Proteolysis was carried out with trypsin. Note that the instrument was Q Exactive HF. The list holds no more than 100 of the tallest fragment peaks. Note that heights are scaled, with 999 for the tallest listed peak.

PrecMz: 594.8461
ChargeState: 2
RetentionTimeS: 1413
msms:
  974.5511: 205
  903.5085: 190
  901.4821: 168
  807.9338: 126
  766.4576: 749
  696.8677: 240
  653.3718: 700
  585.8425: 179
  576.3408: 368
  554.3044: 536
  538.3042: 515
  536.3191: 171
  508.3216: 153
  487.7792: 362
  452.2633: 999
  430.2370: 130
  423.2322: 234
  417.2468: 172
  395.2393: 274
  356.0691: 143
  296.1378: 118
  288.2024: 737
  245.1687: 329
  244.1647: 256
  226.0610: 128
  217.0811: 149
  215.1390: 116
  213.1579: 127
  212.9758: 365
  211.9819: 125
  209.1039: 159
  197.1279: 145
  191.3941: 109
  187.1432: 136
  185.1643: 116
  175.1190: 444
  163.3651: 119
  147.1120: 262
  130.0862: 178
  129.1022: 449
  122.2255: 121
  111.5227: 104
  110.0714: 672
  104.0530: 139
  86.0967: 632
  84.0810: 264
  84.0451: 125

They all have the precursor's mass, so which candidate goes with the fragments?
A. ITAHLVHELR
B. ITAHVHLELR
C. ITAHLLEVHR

A, ITAHLVHELR. Matching b and y ions: 15 for A, 12 for B and 11 for C.

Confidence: very strong
Interpreted peaks: 175.1190 y1 +R; 288.2024 y2 +L; 417.2468 y3 +E; 554.3044 y4 +H; 653.3718 y5 +V; 766.4576 y6 +L; 903.5085 y7 +H; 452.2633 y7++; 974.5511 y8 +A; 487.7792 y8++; 538.3042 y9++ +T; 215.1390 b2 +IT; 423.2322 b4 +AH; 536.3191 b5 +L; 901.4821 b8 +VHE; 197.1279 b2-H2O; 187.1432 a2; 395.2393 a4; 508.3216 a5; 585.8425 p-H2O++; 185.1643 int. LV-CO; 209.1039 int. AH; 213.1579 int. LV; 84.0451 immonium E-H2O; 86.0967 immonium L/I; 110.0714 immonium H